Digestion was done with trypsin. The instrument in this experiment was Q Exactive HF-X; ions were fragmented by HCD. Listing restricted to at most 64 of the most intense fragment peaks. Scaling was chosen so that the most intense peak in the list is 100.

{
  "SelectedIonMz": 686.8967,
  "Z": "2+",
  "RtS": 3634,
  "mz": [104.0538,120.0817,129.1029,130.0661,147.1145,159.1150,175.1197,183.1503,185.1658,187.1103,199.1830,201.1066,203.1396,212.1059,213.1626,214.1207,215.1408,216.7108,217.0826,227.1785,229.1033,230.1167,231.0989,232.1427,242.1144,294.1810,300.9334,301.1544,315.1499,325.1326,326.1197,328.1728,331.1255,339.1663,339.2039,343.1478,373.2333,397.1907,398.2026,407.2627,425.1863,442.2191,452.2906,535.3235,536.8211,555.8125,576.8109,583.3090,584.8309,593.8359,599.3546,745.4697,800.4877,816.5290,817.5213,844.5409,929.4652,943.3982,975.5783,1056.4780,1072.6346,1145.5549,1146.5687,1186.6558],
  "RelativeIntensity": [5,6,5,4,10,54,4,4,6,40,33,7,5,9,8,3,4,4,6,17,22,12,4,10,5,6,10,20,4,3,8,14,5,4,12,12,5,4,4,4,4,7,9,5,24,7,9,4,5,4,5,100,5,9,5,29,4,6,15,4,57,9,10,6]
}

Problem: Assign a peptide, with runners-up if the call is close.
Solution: SVNPMVPLQLFK (prob. 99%)

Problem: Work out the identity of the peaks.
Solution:
m/z 745.4697: y6
m/z 1072.6346: y9
m/z 159.1150: a2
m/z 187.1103: b2
m/z 844.5409: y7
m/z 536.8211: y9^2+
m/z 229.1033: int. PM
m/z 301.1544: b3
m/z 975.5783: y8
m/z 328.1728: int. PMV
m/z 343.1478: int. NPM
m/z 339.2039: int. PLQ
m/z 147.1145: y1
m/z 212.1059: int. NP
m/z 452.2906: int. PLQL
m/z 442.2191: int. VNPM
m/z 201.1066: int. PM-CO
m/z 1186.6558: y10
m/z 120.0817: imm(F)
m/z 294.1810: y2
m/z 535.3235: y4
m/z 373.2333: y6^2+
m/z 104.0538: imm(M)
m/z 129.1029: y1-H2O
m/z 398.2026: b4
m/z 407.2627: y3
m/z 593.8359: y10^2+
m/z 214.1207: int. VN

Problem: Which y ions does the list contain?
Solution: y1, y2, y3, y4, y6, y7, y8, y9 and y10.

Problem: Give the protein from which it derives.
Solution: DHA2 family efflux MFS transporter permease subunit (KII88_00250, A0AB35FX64, Leuconostoc gelidum), residues 245 to 256 (shared; other genes: 2).

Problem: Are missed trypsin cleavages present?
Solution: None were missed.

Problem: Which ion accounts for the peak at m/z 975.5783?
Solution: Peak at m/z 975.5783, assigned y8: the last 8 residues (MVPLQLFK), charge 1+.